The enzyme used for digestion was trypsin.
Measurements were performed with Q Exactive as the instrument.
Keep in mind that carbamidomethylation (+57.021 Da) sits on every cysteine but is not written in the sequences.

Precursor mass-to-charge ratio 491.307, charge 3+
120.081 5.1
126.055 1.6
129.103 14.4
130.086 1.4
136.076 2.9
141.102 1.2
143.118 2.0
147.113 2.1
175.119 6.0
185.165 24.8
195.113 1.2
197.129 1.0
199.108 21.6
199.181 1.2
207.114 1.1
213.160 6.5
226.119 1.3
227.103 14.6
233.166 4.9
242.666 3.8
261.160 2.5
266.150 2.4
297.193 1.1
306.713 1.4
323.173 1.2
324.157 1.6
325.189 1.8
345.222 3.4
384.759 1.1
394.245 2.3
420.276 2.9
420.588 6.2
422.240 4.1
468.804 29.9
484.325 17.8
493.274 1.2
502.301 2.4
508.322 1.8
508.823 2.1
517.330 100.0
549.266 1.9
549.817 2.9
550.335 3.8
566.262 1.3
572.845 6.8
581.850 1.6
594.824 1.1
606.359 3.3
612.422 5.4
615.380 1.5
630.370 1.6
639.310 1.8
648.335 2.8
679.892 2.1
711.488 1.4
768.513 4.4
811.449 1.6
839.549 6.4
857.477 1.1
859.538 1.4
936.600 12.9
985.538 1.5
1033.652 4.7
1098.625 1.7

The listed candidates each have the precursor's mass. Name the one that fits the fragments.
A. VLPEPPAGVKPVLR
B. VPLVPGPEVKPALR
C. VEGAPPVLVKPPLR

Choice A (VLPEPPAGVKPVLR). Looking at matched b and y ions, we get 16 for A, 3 for B and 1 for C.

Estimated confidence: near certain, 99%
Fragment ions: y1 = 175.119; a2 = 185.165; internal PP = 195.113; internal PV = 197.129; internal PE-CO = 199.108; b2 = 213.160; internal PAG = 226.119; internal PE = 227.103; y4^2 = 242.666; internal PPA = 266.150; y5^2 = 306.713; internal PPAG = 323.173; internal PEP = 324.157; internal PAGV = 325.189; y7^2 = 384.759; y8^2 = 420.276; y12^3 = 420.588; internal PPAGV = 422.240; y9^2 = 468.804; y4 = 484.325; y10^2 = 517.330; internal PEPPAG = 549.266; internal PPAGVK = 550.335; y11-H2O^2 = 572.845; y11^2 = 581.850; y5 = 612.422; y6 = 711.488; y7 = 768.513; y8 = 839.549; y9 = 936.600; y10 = 1033.652